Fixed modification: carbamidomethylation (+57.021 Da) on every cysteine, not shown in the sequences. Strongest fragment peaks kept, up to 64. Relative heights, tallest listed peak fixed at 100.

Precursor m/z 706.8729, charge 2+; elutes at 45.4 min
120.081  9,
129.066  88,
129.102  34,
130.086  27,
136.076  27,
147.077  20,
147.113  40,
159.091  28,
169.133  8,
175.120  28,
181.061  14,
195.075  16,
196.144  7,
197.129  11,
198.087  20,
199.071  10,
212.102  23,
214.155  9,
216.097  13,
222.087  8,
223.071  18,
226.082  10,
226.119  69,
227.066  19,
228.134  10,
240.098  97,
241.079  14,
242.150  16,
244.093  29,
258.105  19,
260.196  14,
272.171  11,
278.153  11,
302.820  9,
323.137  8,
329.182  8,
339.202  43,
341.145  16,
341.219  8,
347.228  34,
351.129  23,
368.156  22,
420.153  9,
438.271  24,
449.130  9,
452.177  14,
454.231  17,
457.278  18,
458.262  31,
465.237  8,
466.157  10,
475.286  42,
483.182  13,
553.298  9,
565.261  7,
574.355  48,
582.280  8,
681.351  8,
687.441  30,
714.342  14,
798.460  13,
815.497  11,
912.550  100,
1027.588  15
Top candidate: EQQDPQLVQSLK
Estimated probability: 99%
Not ruled out: none in contention
Molecular formula: C60H101N17O22; Monoisotopic mass: 1411.7307 Da; Precursor error: +0.4 ppm; Intensity explained: 62%; Cleavages seen: 9 of 11; From protein: Glutathione S-transferase (PMI0668, B4ET07); Location: 121-132; Protein's organism: Proteus mirabilis; Stretches of unproven order: E1-Q2, Q3-D4
Matched peaks:
ion	m/z
y1	147.113
y2	260.196
y3	347.228
y4	475.286
y5	574.355
y6	687.441
y7	815.497
y8	912.550
b2	258.105
y1-H2O	129.102
y1-NH3	130.086
y4-H2O	457.278
y4-NH3	458.262
b2-H2O	240.098
b2-NH3	241.079
b3-H2O	368.156
b4-H2O	483.182
int. QS-H2O	198.087
int. QL-CO	214.155
int. QS	216.097
int. PQ	226.119
int. VQ	228.134
int. QL	242.150
int. QD	244.093
int. QSL	329.182
int. PQL	339.202
int. QDP	341.145
int. QLV	341.219
int. PQLV	438.271
int. DPQL	454.231

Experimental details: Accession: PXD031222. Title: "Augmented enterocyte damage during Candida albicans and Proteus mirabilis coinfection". The study's record names Candida albicans and Proteus mirabilis HI4320. Digestion of the proteins employed trypsin. Source instrument: Q Exactive HF.